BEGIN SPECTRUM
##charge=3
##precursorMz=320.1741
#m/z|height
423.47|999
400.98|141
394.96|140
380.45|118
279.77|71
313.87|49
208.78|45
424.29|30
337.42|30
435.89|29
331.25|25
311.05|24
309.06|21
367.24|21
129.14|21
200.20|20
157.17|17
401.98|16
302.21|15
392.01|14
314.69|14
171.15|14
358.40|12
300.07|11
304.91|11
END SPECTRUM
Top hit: IGDDINRR 0.99
Formula: C38H67N15O14 | Theoretical neutral mass: 957.4992 Da | Precursor error: +1.3 ppm | Matched intensity: 74% | Bond coverage: 5 of 7 | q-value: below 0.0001 | Residues whose order the peaks leave open: I5-N6
Annotated peaks: y4++ (279.77); y2 (331.25); y5++ (337.42); y6++ (394.96); b4 (400.98); b4 13C (401.98); y7++ (423.47)

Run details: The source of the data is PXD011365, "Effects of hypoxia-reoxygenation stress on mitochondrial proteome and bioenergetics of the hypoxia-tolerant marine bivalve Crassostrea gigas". The biological material was derived from Magallana gigas. Sample details: material: gill mitochondria; extract: phosphoprotein-enriched mitochondrial proteins. Protease: trypsin. MS2 resolution: low (0.5 m/z tolerance).